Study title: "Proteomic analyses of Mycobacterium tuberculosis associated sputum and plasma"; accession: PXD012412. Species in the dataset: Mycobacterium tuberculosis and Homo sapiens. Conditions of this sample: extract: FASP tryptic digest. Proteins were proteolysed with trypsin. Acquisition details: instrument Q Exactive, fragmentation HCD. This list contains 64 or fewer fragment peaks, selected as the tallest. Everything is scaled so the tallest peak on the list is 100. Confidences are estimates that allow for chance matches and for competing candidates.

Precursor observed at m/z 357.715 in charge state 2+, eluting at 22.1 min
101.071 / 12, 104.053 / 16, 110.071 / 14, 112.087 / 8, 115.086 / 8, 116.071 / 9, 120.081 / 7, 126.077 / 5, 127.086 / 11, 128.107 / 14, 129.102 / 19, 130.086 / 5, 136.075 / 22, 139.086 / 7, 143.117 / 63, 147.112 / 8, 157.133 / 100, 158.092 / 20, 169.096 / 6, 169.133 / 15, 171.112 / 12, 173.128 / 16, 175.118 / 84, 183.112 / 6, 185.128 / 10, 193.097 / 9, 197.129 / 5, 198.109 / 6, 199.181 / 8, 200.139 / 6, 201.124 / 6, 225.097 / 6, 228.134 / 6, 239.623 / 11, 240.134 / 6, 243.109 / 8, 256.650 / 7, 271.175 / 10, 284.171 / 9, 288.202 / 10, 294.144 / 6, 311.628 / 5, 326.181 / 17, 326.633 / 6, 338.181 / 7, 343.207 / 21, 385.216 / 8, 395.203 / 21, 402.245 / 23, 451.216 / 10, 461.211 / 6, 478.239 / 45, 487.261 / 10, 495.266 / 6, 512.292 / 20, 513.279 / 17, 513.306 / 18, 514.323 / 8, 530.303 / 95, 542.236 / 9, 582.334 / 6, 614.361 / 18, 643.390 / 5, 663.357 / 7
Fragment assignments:
m/z 175.118: y1 +R
m/z 288.202: y2 +L
m/z 530.303: y5 +GGQ
m/z 643.390: y6 +L
m/z 185.128: b2 +AL
m/z 158.092: y1-NH3
m/z 271.175: y2-NH3
m/z 513.279: y5-NH3
m/z 157.133: a2
m/z 228.134: internal LGG
m/z 243.109: internal GGQ
m/z 101.071: Imm-Q
m/z 112.087: Imm-R-NH3
Proposed sequence: ALGGQLR
Estimated probability: 20%
Other candidates: KPGGSLR (15%)
Precursor neutral mass: 713.415 Da